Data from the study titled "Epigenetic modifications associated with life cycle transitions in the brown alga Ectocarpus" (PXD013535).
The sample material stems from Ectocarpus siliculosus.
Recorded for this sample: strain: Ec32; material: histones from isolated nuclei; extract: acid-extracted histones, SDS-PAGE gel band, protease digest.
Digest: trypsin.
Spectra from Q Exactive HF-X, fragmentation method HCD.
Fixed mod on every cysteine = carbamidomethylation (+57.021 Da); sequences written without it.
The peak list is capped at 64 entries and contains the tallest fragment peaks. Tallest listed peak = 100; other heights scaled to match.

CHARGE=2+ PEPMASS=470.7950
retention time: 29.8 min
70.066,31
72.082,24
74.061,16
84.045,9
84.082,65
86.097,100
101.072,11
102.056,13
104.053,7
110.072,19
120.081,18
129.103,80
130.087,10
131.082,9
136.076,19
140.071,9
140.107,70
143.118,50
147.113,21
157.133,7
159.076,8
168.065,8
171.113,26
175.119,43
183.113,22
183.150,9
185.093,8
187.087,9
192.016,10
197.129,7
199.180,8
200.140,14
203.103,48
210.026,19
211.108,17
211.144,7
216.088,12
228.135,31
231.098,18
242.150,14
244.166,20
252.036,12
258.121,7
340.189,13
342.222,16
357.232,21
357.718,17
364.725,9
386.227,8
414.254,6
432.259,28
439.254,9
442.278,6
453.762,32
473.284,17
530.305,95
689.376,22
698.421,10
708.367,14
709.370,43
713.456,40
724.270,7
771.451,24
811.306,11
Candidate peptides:
1. LNPLEVKK (0.90)
Modifications: none | Elemental formula: C43H77N11O12 | Calculated monoisotopic mass: 939.5753 Da | Source protein: Similar to PDGF associated protein (Esi_0110_0062, D7FHS2) | Residues: 123-130 | Taxon: Ectocarpus siliculosus | Precursor neutral mass: 939.575 Da | Order not fixed by the main ion series: P3-K7
Assignments: 147.113 = y1 +K, 713.456 = y6, 357.232 = y6++, 414.254 = y7++ +N, 228.135 = b2 +LN, 129.103 = y1-H2O, 130.087 = y1-NH3, 211.108 = b2-NH3, 200.140 = a2, 340.189 = PLE internal, 439.254 = PLEV internal, 70.066 = imm(P), 72.082 = imm(V), 84.045 = imm(E-H2O), 84.082 = imm(K-NH3), 86.097 = imm(L/I), 102.056 = imm(E)